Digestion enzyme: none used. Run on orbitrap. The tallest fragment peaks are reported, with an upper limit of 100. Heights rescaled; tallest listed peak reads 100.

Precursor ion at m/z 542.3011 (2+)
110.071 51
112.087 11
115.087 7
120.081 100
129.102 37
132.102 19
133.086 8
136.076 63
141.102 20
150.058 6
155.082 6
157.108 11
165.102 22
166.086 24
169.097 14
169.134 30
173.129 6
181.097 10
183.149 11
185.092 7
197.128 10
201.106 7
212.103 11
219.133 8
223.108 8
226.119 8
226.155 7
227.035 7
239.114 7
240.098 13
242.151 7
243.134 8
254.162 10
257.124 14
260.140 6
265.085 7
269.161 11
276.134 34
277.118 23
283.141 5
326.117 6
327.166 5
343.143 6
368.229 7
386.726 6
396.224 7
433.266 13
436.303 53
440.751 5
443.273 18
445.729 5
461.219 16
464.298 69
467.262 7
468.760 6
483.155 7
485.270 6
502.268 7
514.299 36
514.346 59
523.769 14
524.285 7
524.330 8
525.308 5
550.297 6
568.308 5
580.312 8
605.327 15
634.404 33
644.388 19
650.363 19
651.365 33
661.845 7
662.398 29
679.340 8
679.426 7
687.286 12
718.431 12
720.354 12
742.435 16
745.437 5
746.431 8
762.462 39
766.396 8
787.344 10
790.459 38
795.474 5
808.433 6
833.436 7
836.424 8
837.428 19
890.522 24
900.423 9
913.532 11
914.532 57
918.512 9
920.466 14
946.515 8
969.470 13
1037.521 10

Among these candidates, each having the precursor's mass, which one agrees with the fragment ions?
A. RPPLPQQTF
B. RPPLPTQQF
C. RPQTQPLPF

B: RPPLPTQQF. The counts of b and y ions that match are 4 for A, 6 for B and 3 for C.

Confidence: 99%
Explained peaks: [(112.087, "immonium R-NH3"), (120.081, "immonium F"), (166.086, "y1"), (254.162, "b2"), (276.134, "y2-H2O"), (277.118, "y2-NH3"), (327.166, "int PTQ"), (386.726, "b7-H2O++"), (436.303, "a4"), (464.298, "b4"), (634.404, "a6"), (644.388, "b6-H2O"), (662.398, "b6"), (762.462, "a7"), (790.459, "b7"), (890.522, "a8"), (918.512, "b8")]